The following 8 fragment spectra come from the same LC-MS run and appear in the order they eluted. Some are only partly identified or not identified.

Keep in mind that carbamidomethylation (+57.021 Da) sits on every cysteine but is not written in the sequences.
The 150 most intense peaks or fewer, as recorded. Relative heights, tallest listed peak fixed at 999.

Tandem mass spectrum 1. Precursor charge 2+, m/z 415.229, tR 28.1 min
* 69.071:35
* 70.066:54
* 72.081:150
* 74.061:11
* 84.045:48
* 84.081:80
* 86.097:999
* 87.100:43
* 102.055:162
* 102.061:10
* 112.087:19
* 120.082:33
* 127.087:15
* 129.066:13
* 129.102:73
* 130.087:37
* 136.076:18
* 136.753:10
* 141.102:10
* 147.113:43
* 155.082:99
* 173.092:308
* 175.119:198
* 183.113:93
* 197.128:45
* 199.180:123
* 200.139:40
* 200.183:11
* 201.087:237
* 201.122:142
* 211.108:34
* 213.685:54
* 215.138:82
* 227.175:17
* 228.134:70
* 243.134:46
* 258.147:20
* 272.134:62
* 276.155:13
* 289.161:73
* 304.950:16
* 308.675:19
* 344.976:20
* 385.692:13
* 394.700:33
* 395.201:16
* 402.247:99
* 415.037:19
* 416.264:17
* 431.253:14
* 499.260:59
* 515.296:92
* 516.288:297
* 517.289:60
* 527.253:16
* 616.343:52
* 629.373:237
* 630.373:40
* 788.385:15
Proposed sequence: AEININR
ID confidence: fairly confident, 90%
Neutral mass: 828.443 Da
Peak assignments: [(175.12, "y1"), (289.16, "y2"), (402.25, "y3"), (516.29, "y4"), (629.37, "y5"), (201.09, "b2"), (272.13, "y2-17"), (499.26, "y4-17"), (173.09, "a2"), (200.14, "int. IN-28"), (215.14, "int. EI-28"), (228.13, "int. IN"), (243.13, "int. EI"), (84.05, "immonium E-18"), (86.10, "immonium L/I"), (102.06, "immonium E"), (112.09, "immonium R-17"), (87.10, "immonium L/I M+1"), (517.29, "y4 M+1"), (630.37, "y5 M+1")]

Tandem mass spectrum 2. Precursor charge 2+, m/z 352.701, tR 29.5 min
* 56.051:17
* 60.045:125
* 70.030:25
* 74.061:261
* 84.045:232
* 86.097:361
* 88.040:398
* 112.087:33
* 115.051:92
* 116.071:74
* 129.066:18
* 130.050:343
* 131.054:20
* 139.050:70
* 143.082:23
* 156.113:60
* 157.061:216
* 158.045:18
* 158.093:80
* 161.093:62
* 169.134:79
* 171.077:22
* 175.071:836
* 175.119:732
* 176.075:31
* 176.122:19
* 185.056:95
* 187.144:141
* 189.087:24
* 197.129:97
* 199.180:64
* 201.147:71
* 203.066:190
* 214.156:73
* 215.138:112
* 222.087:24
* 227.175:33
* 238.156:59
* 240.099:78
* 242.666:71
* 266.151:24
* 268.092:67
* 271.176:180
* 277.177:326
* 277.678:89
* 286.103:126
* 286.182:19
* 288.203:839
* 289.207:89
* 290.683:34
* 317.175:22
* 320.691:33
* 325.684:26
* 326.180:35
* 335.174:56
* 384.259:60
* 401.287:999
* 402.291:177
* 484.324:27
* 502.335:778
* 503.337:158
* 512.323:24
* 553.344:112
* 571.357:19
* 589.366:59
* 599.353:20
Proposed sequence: none found
Neutral mass: 703.387 Da

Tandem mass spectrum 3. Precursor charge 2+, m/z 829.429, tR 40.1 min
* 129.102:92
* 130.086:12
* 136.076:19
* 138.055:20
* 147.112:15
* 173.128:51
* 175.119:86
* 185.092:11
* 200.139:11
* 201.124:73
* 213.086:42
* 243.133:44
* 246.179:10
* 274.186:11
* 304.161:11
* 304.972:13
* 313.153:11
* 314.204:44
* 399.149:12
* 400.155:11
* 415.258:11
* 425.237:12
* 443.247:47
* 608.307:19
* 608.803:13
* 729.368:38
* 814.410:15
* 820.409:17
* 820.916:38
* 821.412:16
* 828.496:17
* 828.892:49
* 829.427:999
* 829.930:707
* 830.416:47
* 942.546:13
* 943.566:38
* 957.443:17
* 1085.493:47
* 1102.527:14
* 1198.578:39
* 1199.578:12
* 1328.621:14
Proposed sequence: SLLEIQQQEERER
ID confidence: fairly confident, 95%
Protein match: GYF domain-containing protein (DPMN_120162, A0A9D4GJW4); Residues: 939-951; Neutral mass: 1656.843 Da
Peak assignments: [(175.12, "y1"), (304.16, "y2"), (1102.53, "y8"), (608.31, "y9^2"), (729.37, "y11^2"), (201.12, "b2"), (314.20, "b3"), (443.25, "b4"), (1198.58, "b10"), (957.44, "y7-17"), (1085.49, "y8-17"), (425.24, "b4-18"), (173.13, "a2"), (820.41, "precursor-18^2"), (820.92, "precursor-17^2"), (829.43, "precursor^2"), (243.13, "int. LE"), (608.80, "y9^2 M+1"), (821.41, "precursor-17^2 M+1"), (829.93, "precursor^2 M+1"), (1199.58, "b10 M+1")]

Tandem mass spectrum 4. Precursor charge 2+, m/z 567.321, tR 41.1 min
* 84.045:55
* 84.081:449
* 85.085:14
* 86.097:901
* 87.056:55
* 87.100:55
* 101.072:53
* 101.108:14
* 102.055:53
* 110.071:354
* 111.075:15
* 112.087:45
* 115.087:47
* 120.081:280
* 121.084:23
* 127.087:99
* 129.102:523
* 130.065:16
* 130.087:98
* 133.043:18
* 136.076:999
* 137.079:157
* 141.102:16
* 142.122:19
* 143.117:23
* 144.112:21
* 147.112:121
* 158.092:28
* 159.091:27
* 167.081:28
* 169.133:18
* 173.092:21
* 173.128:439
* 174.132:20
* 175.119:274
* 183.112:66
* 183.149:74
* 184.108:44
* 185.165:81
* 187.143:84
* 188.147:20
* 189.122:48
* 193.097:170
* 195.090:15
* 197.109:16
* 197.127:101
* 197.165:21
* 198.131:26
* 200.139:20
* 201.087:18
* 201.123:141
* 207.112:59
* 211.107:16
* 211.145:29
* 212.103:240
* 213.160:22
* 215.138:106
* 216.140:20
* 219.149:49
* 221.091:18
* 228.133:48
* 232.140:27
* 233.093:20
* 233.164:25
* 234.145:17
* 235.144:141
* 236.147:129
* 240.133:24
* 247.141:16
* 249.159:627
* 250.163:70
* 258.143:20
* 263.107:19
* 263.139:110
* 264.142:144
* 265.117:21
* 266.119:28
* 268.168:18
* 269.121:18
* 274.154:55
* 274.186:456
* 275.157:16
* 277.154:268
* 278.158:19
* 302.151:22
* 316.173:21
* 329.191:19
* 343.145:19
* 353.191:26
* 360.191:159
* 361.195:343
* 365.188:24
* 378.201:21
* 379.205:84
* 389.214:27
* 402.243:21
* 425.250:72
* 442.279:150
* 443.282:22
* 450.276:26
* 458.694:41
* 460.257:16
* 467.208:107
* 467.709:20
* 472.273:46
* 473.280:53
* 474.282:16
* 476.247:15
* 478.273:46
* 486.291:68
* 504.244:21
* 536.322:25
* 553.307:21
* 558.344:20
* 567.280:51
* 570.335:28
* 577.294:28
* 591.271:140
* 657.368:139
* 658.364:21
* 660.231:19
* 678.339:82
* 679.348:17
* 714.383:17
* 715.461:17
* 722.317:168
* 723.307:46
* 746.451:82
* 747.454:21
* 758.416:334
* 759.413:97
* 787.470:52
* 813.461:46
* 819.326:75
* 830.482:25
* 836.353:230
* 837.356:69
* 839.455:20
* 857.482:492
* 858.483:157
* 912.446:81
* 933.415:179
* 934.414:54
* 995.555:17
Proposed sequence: YIVTSQPIGR
ID confidence: fairly confident, 95%
Protein match: G protein-coupled receptor kinase (DPMN_067418, A0A9D3YZM2); Residues: 55-64; Neutral mass: 1132.627 Da
Peak assignments: [(175.12, "y1"), (232.14, "y2"), (442.28, "y4"), (570.34, "y5"), (657.37, "y6"), (329.19, "y6^2"), (758.42, "y7"), (857.48, "y8"), (277.15, "b2"), (158.09, "y1-17"), (425.25, "y4-17"), (553.31, "y5-17"), (249.16, "a2"), (268.17, "int. PIG"), (84.05, "immonium Q-17"), (86.10, "immonium L/I"), (101.07, "immonium Q"), (112.09, "immonium R-17"), (136.08, "immonium Y"), (87.10, "immonium L/I M+1"), (137.08, "immonium Y M+1"), (250.16, "a2 M+1"), (278.16, "b2 M+1"), (443.28, "y4 M+1"), (759.41, "y7 M+1"), (858.48, "y8 M+1")]

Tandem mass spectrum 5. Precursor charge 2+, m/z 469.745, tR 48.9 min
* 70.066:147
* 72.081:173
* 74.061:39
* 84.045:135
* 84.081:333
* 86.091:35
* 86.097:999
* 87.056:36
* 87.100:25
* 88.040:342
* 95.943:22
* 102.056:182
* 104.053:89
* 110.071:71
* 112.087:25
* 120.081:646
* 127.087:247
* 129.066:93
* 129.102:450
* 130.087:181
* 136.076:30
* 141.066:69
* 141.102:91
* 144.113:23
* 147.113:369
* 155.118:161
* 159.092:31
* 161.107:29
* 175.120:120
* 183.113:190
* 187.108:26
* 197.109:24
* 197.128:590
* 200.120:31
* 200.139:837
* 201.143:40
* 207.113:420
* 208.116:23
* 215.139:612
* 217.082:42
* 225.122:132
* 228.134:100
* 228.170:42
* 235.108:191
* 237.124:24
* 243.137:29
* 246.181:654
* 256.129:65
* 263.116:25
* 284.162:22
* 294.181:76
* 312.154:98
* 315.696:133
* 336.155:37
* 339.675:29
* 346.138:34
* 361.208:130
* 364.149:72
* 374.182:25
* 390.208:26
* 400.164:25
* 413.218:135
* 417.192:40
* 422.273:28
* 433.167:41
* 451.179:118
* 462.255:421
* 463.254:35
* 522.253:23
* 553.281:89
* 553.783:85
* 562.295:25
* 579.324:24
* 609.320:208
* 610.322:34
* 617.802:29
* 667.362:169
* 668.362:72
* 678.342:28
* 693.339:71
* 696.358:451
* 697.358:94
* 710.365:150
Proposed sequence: ELSFTDVK
ID confidence: fairly confident, 95%
Neutral mass: 937.475 Da
Peak assignments: [(147.11, "y1"), (246.18, "y2"), (361.21, "y3"), (462.26, "y4"), (609.32, "y5"), (696.36, "y6"), (243.14, "b2"), (129.10, "y1-18"), (130.09, "y1-17"), (228.17, "y2-18"), (678.34, "y6-18"), (339.68, "y6-18^2"), (225.12, "b2-18"), (312.15, "b3-18"), (102.06, "a1"), (215.14, "a2"), (207.11, "int. SF-28"), (217.08, "int. TD"), (235.11, "int. SF"), (336.16, "int. SFT"), (346.14, "int. FTD-18"), (364.15, "int. FTD"), (451.18, "int. SFTD"), (72.08, "immonium V"), (74.06, "immonium T"), (84.05, "immonium E-18"), (84.08, "immonium K-17"), (86.10, "immonium L/I"), (88.04, "immonium D"), (120.08, "immonium F"), (87.10, "immonium L/I M+1"), (208.12, "int. SF-28 M+1"), (463.25, "y4 M+1"), (610.32, "y5 M+1"), (697.36, "y6 M+1")]

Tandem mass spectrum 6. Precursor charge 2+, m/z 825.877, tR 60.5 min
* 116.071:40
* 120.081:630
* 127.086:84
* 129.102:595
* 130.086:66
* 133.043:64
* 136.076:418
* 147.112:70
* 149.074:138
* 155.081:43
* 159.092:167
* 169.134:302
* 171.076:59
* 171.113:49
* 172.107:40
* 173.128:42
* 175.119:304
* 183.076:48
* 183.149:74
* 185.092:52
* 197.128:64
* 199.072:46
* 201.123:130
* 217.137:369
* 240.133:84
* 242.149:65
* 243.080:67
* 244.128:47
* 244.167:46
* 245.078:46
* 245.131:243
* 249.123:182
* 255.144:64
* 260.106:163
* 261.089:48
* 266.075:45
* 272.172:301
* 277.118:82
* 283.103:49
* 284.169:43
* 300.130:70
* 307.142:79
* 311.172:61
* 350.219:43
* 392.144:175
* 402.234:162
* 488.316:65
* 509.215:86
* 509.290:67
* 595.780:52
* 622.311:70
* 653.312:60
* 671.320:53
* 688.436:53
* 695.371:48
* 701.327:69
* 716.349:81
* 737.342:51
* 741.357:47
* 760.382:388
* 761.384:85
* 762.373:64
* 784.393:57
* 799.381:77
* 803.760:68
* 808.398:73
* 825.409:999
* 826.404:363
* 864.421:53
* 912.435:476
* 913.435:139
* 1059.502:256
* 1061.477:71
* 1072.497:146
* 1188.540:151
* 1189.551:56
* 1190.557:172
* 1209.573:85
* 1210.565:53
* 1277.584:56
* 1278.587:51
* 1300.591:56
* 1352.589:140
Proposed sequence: IMESPDNEIIAMCK
ID confidence: fairly confident, 85%
Could also be: other, doubtful, 15%
Neutral mass: 1649.739 Da
Peak assignments: [(147.11, "y1"), (307.14, "y2"), (509.22, "y4"), (622.31, "y5"), (864.42, "y7"), (1190.56, "y10"), (595.78, "y10^2"), (1277.58, "y11"), (245.13, "b2"), (129.10, "y1-18"), (130.09, "y1-17"), (217.14, "a2"), (133.04, "immonium C(cam)"), (1278.59, "y11 M+1")]

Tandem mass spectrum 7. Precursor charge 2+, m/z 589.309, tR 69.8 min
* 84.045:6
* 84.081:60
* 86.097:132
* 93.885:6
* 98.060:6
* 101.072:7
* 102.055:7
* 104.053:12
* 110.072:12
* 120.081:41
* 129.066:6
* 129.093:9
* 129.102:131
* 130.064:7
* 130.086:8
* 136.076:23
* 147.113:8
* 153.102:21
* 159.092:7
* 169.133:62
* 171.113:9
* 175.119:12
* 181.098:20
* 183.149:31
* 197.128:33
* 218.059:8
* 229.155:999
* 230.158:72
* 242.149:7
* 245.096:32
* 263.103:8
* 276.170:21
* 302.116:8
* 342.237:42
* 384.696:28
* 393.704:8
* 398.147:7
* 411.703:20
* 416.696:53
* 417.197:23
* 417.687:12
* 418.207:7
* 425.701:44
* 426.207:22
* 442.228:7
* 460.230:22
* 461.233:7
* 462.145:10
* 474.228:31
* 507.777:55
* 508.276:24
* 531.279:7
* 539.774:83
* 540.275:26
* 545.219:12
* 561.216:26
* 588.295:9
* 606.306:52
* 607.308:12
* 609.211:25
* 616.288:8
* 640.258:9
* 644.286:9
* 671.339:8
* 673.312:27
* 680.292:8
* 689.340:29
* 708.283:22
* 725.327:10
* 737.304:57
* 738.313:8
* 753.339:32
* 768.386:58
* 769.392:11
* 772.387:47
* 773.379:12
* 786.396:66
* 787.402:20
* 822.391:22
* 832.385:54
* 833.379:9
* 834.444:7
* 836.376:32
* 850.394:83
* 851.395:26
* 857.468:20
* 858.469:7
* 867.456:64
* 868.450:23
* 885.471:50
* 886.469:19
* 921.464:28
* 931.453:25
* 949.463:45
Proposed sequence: no reliable match
Neutral mass: 1176.603 Da

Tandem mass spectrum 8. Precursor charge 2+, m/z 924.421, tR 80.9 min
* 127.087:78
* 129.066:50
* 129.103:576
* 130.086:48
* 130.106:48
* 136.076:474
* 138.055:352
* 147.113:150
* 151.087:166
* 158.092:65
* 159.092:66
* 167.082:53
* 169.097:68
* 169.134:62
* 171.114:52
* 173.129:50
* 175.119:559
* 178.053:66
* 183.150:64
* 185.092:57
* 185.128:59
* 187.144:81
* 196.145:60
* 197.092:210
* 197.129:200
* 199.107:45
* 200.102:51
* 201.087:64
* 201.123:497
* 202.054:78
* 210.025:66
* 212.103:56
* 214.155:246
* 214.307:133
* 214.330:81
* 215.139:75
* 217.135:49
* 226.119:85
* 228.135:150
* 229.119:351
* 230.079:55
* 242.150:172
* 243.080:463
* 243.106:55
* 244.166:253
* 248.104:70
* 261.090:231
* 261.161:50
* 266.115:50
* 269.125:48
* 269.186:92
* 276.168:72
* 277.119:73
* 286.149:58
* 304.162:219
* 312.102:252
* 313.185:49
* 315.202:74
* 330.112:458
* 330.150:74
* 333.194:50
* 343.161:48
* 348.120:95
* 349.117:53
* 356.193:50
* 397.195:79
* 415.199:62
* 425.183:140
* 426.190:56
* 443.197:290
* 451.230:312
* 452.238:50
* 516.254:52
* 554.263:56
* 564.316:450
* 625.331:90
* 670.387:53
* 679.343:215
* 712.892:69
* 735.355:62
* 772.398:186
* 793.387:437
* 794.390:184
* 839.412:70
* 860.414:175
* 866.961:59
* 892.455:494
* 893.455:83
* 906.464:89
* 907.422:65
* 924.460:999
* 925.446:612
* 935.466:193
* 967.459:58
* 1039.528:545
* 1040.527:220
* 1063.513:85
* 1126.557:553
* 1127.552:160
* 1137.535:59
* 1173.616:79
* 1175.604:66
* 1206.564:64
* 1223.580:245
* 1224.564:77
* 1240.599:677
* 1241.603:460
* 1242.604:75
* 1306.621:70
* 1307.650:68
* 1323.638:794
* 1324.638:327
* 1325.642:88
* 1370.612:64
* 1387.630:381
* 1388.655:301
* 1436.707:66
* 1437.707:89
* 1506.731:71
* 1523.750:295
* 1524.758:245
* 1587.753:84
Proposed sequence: unassigned
Neutral mass: 1846.827 Da

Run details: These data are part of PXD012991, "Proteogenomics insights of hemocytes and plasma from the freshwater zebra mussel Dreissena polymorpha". The sample was prepared from Dreissena polymorpha. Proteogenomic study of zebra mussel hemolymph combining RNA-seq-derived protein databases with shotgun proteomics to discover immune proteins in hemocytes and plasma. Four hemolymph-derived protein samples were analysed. Proteolysis: trypsin. Acquisition instrument: Q Exactive.